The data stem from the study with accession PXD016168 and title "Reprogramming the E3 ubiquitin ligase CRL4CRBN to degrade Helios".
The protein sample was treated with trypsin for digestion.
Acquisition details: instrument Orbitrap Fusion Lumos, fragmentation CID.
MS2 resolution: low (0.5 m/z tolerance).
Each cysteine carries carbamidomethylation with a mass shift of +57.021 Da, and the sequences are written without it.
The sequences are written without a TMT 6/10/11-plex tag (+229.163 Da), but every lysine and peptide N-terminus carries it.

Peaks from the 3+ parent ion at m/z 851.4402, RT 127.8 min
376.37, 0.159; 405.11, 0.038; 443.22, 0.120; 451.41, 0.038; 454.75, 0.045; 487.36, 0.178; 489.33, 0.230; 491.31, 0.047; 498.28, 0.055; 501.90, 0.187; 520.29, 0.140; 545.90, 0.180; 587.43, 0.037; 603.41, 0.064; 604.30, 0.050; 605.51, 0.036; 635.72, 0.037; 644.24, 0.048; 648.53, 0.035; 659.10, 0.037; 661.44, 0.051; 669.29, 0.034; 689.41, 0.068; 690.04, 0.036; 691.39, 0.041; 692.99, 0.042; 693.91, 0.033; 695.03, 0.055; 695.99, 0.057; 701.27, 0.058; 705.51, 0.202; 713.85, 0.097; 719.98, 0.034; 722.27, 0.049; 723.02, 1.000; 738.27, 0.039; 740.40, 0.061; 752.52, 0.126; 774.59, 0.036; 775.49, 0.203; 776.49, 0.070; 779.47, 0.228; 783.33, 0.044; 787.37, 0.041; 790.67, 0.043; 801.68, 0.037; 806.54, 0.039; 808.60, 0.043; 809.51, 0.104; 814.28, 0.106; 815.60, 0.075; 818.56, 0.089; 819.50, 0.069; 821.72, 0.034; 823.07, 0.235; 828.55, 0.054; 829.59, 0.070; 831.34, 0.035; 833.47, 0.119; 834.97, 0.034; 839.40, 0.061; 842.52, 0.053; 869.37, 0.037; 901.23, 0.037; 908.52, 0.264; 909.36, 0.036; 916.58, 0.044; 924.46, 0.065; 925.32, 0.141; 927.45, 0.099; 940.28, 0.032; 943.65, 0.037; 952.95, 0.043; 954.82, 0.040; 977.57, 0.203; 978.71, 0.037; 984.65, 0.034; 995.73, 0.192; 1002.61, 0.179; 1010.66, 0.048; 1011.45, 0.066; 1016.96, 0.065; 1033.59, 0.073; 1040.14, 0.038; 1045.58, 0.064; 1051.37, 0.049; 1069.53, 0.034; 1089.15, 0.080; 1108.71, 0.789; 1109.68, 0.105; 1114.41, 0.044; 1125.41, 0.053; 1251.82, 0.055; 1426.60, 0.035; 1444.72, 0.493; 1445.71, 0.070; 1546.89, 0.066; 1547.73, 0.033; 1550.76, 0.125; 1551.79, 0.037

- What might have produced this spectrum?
  AWPPAGVSLPDDDPEAGQGSK, 0.99

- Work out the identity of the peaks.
  376.37: y1; 520.29: y3; 648.53: y4; 705.51: y5; 1002.61: y8; 501.90: y8++; 1444.72: y12; 723.02: y12++; 779.47: y13++; 823.07: y14++; 1033.59: y19++; 487.36: b2; 752.52: b5; 809.51: b6; 908.52: b7; 995.73: b8; 1108.71: b9; 603.41: b10++; 1550.76: b13; 1045.58: b19++; 713.85: y12-H2O++; 927.45: y17-H2O++; 977.57: b8-H2O; 909.36: b7 M+1; 978.71: b8-H2O M+1; 1109.68: b9 M+1; 1445.71: y12 M+1; 1551.79: b13 M+1

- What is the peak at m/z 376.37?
  m/z 376.37, ion y1, the last residue (K), charge 1+.

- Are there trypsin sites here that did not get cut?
  No, none.